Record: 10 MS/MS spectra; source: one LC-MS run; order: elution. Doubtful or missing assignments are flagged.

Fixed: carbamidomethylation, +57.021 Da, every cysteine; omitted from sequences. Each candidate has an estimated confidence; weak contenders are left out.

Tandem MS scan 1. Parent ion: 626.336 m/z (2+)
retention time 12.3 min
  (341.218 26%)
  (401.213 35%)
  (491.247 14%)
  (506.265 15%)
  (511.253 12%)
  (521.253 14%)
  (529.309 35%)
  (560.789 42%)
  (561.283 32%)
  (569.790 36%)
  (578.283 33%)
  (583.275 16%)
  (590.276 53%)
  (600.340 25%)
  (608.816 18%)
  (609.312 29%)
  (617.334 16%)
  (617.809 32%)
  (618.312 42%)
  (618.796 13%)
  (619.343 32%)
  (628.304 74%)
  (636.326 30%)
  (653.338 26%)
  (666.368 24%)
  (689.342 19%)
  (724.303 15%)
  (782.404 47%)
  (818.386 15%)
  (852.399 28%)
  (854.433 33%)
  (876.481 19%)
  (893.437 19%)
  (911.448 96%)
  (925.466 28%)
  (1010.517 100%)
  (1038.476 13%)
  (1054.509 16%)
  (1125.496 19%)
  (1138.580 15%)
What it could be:
* IQVEYKNETK 65%
* LQVEYKNETK 35%
Fragment annotation, taking the likeliest candidate: 341.218 b3; 491.247 y4; 560.789 y9-H2O²⁺; 561.283 y9-NH3²⁺; 569.790 y9²⁺; 617.334 precursor-H2O²⁺; 619.343 y5; 782.404 y6; 893.437 y7-H2O; 911.448 y7; 1010.517 y8; 1138.580 y9

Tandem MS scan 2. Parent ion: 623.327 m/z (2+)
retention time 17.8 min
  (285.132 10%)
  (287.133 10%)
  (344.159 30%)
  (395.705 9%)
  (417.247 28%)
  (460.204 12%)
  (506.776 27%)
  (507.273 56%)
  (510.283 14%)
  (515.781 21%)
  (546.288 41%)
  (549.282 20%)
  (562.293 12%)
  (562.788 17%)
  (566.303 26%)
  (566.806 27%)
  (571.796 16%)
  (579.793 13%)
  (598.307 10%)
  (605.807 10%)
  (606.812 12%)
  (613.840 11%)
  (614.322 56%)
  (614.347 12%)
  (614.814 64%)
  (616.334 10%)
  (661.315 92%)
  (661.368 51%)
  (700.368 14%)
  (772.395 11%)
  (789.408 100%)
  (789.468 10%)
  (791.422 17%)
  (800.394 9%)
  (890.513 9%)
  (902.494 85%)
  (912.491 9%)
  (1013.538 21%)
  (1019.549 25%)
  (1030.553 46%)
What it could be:
* NTQLKDELER 99%
Fragment annotation: 287.133 y2-NH3; 344.159 b3; 417.247 y3; 506.776 y8-H2O²⁺; 515.781 y8²⁺; 546.288 y4; 566.303 y9²⁺; 566.806 y9²⁺ M+1; 614.322 precursor-H2O²⁺; 614.814 precursor-NH3²⁺; 661.315 y5; 700.368 b6; 789.408 y6; 902.494 y7; 1030.553 y8

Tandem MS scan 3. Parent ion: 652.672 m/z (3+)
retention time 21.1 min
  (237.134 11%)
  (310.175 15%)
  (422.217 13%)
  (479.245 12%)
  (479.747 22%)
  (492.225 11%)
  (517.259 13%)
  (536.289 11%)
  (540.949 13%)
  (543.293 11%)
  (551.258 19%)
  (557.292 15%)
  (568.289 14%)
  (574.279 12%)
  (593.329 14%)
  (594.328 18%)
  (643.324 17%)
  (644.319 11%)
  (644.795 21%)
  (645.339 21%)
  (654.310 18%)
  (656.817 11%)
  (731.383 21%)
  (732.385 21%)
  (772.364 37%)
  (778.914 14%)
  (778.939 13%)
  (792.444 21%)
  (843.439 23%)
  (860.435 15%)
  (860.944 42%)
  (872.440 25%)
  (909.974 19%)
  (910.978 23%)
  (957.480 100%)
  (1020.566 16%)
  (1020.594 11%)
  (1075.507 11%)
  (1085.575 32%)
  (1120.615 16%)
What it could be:
* HVYSVGEVKPEHQGVYK 99%
Fragment annotation: 237.134 b2; 310.175 y2; 422.217 internal HQGV; 479.245 y8²⁺; 492.225 internal PEHQ; 543.293 y9²⁺; 568.289 b5-H2O; 594.328 y5; 643.324 b6; 731.383 y6; 772.364 b7; 778.914 y14²⁺; 860.435 y7; 909.974 y16²⁺; 957.480 y8; 1085.575 y9

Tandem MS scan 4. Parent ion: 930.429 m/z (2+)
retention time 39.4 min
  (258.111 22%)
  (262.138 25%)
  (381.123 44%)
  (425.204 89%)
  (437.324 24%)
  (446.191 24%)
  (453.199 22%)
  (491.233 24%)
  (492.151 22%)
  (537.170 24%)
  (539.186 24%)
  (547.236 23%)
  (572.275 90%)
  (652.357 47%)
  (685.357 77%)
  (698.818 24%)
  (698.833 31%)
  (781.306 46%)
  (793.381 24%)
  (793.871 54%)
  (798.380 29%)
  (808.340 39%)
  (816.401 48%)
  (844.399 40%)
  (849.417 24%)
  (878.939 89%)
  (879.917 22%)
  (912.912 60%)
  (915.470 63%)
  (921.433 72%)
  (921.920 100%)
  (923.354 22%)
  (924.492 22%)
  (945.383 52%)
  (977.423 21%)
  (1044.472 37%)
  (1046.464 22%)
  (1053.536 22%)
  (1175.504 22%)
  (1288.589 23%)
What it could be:
* SSTTSTNEHIMVFYDK 90%
Fragment annotation: 258.111 b3-H2O; 262.138 y2; 425.204 y3; 446.191 b5-H2O; 547.236 b6-H2O; 572.275 y4; 698.833 y11²⁺; 808.340 b8; 915.470 y7; 921.433 precursor-H2O²⁺; 921.920 precursor-NH3²⁺; 945.383 b9; 1288.589 b12

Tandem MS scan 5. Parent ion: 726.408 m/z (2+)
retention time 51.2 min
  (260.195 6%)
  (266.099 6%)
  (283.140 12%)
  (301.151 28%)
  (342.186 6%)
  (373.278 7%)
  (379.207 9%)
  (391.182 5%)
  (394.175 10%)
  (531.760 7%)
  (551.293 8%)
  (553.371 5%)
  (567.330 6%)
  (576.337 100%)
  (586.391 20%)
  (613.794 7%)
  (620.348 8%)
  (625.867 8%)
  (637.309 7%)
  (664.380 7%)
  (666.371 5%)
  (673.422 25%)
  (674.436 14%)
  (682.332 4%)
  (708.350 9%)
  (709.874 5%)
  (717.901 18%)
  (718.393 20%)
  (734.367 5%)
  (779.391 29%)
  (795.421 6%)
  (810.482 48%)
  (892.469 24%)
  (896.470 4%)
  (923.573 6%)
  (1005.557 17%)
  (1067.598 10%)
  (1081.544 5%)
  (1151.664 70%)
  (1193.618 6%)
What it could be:
* NSVPMLHSAAALLK 99%
Fragment annotation: 260.195 y2; 283.140 b3-H2O; 301.151 b3; 342.186 internal PML; 373.278 y3; 531.760 b11-NH3²⁺; 567.330 y11-H2O²⁺; 576.337 y11²⁺; 586.391 y6; 625.867 y12²⁺; 637.309 internal PMLHSA; 673.422 y7; 717.901 precursor-NH3²⁺; 779.391 b7; 810.482 y8; 923.573 y9; 1151.664 y11

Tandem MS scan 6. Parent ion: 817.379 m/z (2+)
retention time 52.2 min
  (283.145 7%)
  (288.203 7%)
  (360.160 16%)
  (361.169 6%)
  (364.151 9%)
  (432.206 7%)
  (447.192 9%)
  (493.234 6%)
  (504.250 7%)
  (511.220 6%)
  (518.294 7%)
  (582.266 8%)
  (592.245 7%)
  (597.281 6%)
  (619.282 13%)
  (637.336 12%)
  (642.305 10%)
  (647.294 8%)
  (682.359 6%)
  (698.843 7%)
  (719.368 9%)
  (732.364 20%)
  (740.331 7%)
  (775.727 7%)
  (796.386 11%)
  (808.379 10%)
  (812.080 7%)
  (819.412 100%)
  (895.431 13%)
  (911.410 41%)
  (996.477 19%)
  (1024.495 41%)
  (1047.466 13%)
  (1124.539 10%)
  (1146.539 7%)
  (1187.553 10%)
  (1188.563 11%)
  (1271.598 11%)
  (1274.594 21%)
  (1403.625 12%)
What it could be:
* VMESYLDDYNAVSK 99%
Fragment annotation: 360.160 b3; 447.192 b4; 493.234 internal ESYL; 518.294 y5; 592.245 b5-H2O; 796.386 y7; 911.410 y8; 1024.495 y9; 1187.553 y10; 1188.563 y10 M+1; 1274.594 y11; 1403.625 y12

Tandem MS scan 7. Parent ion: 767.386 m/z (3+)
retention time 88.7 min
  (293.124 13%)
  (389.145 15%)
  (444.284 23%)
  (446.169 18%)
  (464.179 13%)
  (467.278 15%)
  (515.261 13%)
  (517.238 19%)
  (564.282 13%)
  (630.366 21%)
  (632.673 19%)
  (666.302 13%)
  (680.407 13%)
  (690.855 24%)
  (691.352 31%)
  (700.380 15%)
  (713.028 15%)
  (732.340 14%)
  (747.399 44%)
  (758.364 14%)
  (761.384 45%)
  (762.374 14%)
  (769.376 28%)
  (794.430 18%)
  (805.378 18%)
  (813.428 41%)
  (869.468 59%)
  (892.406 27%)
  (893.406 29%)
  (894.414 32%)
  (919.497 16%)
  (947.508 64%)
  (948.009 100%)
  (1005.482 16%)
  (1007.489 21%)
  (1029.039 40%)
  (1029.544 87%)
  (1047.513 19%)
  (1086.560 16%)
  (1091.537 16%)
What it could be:
* ENYGVLMLHSLFEHWPVTK 90%
Fragment annotation: 389.145 b3-H2O; 444.284 y4; 446.169 b4-H2O; 464.179 b4; 630.366 y5; 690.855 y11²⁺; 691.352 y11²⁺ M+1; 747.399 y12²⁺; 758.364 b13-H2O²⁺; 761.384 precursor-H2O³⁺; 869.468 y14²⁺; 947.508 y16²⁺; 948.009 y16²⁺ M+1; 1029.039 y17²⁺; 1029.544 y17²⁺ M+1

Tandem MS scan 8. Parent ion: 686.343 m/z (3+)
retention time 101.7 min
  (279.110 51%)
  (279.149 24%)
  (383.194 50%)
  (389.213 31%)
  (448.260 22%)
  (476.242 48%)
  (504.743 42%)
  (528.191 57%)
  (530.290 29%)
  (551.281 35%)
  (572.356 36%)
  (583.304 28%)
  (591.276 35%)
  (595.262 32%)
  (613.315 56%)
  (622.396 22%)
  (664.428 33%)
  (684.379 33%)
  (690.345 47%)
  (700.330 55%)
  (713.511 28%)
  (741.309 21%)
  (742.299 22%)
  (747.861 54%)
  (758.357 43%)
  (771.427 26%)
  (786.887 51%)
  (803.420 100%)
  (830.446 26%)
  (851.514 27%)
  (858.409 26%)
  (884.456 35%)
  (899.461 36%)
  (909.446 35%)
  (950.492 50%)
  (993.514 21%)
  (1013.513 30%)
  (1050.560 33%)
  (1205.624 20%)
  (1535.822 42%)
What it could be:
* DYFPAVDSIVFLVDSVDR 90%
Fragment annotation: 383.194 internal PAVD; 389.213 y3; 476.242 y4; 583.304 internal PAVDSI; 591.276 y5; 690.345 y6; 803.420 y7; 950.492 y8

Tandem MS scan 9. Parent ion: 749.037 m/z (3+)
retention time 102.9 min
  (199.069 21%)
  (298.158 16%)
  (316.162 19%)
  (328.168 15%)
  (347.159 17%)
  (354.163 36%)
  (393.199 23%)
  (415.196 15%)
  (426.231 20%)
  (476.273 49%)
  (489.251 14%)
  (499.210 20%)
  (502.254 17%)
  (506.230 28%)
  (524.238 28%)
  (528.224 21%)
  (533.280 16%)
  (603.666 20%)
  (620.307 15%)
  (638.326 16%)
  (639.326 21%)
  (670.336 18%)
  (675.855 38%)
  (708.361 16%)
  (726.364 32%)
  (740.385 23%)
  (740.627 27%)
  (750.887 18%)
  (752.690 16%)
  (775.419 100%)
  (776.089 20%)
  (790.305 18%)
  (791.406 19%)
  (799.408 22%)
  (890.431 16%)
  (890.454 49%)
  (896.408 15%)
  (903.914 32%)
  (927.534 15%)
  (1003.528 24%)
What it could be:
* (-17.03)-QLESTIAAMQADLDEAVSELK 90%
Fragment annotation: 354.163 b3; 476.273 y4; 524.238 b5-H2O; 708.361 b7-H2O; 726.364 b7; 775.419 y7; 890.454 y8; 1003.528 y9

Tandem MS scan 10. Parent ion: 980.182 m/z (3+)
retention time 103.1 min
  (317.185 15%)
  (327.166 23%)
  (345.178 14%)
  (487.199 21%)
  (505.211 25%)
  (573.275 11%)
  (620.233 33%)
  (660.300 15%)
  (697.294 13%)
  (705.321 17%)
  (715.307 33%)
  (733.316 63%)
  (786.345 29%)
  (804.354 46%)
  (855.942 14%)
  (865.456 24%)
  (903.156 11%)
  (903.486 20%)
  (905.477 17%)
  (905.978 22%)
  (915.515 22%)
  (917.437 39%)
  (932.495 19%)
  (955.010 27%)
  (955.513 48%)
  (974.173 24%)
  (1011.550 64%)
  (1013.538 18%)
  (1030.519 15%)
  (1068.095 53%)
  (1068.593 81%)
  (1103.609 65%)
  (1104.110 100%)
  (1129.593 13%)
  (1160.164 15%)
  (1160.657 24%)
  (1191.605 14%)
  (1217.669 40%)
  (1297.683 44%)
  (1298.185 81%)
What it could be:
* GSSLCDLAILVVDLMHGIEPQTLESIK 60%
* GSSLCDLAILVVDLMHGLEPQTLESIK 30%
Fragment annotation, taking the likeliest candidate: 327.166 b4-H2O; 345.178 b4; 487.199 b5-H2O; 505.211 b5; 620.233 b6; 705.321 a7; 715.307 b7-H2O; 733.316 b7; 786.345 b8-H2O; 804.354 b8; 855.942 y15²⁺; 903.156 y24³⁺; 903.486 y24³⁺ M+1; 905.477 y16²⁺; 905.978 y16²⁺ M+1; 915.515 y8; 917.437 b9; 955.010 y17²⁺; 955.513 y17²⁺ M+1; 974.173 precursor-H2O³⁺; 1011.550 y18²⁺; 1030.519 b10; 1068.095 y19²⁺; 1068.593 y19²⁺ M+1; 1103.609 y20²⁺; 1104.110 y20²⁺ M+1; 1129.593 b11; 1160.164 y21²⁺; 1160.657 y21²⁺ M+1; 1217.669 y22²⁺; 1297.683 y23²⁺; 1298.185 y23²⁺ M+1

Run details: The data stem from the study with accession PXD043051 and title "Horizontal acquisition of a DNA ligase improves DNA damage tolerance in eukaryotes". Origin (species): Adineta vaga. The proteins were cleaved with trypsin. Instrument of acquisition: timsTOF Pro.